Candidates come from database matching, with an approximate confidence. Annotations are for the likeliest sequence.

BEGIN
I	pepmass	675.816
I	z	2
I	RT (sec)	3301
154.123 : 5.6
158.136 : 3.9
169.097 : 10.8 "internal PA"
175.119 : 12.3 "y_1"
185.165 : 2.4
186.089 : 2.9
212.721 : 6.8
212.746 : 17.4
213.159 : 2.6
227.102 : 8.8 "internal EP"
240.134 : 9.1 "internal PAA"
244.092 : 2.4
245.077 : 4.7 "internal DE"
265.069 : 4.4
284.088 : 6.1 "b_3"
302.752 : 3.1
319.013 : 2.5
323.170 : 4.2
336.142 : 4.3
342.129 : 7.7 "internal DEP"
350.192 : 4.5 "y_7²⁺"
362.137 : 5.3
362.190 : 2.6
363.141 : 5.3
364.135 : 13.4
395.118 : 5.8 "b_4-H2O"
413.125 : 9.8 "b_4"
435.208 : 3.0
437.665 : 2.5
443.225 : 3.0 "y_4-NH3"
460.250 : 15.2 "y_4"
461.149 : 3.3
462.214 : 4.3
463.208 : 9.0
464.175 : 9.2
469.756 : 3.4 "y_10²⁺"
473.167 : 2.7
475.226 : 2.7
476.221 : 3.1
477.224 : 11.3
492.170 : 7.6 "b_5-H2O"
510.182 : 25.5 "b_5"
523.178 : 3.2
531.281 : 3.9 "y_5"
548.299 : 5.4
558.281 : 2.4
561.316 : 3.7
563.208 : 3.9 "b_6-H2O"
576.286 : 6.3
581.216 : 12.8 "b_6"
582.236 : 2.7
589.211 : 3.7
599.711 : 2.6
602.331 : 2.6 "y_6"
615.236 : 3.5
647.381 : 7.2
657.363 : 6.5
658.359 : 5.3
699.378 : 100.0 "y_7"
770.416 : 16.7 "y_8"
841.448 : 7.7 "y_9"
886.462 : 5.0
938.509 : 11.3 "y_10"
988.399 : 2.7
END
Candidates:
1. (-17.03)-QGDEPAAPAAPSTR [confident, 99%]
Formula: C56H87N17O22
Theoretical neutral mass: 1349.6212 Da
Backbone bonds with an ion: 9 of 13
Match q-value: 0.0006
Order not fixed by the main ion series: Q1-D3, P11-T13

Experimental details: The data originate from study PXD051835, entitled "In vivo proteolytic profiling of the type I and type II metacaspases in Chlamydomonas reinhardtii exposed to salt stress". This sample is of Chlamydomonas reinhardtii origin. Sample conditions: material: cells; extract: N-terminal peptides enriched by strong cation exchange; mix: wild type (light label) and metacaspase mutant (heavy label). Digestion was done with trypsin. MS2 spectra: HCD, acquired on Q Exactive HF.